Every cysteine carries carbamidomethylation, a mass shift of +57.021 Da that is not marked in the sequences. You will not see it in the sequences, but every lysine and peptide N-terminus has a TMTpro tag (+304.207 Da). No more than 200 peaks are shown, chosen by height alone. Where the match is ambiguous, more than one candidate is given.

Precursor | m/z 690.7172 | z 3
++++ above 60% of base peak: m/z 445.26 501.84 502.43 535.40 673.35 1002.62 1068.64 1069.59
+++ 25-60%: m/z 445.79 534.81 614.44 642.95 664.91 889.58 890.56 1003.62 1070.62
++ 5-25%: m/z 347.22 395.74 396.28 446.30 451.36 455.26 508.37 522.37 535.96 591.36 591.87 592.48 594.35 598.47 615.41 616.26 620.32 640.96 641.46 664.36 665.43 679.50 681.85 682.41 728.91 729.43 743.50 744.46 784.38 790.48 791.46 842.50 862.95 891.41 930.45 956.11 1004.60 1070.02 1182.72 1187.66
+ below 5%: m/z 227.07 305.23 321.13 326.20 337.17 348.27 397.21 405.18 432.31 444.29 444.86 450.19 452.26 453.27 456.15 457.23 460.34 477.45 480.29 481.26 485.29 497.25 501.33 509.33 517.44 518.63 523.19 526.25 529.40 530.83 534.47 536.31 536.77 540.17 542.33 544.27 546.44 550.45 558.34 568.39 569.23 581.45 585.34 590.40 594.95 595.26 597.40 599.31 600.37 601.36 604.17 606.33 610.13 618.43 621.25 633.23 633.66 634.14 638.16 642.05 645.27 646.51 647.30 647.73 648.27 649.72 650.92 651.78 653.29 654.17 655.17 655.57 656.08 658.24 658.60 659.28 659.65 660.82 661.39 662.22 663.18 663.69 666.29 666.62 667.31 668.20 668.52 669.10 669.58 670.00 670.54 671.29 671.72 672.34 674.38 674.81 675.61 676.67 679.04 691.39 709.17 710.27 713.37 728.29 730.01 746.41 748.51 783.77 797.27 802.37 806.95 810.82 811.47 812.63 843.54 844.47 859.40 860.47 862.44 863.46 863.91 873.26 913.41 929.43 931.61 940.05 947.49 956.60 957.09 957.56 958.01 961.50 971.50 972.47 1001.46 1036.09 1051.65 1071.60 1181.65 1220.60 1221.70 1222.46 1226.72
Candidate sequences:
* EGEAVVLPEVEPGLTAR	almost certain, 99%
Modified residues: only the fixed ones | Elemental formula: C85[13C]7H153N21[15N]2O30 | Error: -1.5 ppm | Bond coverage: 10 of 16 | From protein: Syndecan-1 (SDC1, P18827) | Stretches of unproven order: E1-E3, A4-V5, G13-L14, T15-R17
Peak identities:
  347.22 y3
  395.74 b5++
  501.84 b7++
  517.44 y5
  534.81 y10++
  591.36 y11++
  614.44 y6
  620.32 b3
  621.25 b3 13C
  640.96 y12++
  664.36 b10++
  673.35 b4-H2O
  674.38 b4-H2O 13C
  728.91 b11++
  743.50 y7
  744.46 y7 13C
  790.48 b5 or y15++
  842.50 y8
  843.54 y8 13C
  862.95 b14++
  889.58 b6
  971.50 y9
  1002.62 b7
  1068.64 y10
  1181.65 y11

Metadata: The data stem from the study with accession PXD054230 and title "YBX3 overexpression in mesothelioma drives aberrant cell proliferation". Derived from Homo sapiens. The enzyme used for digestion was trypsin. Spectra from Orbitrap Fusion Lumos, fragmentation method CID. Fragment masses are of low resolution, good to about 0.5 m/z.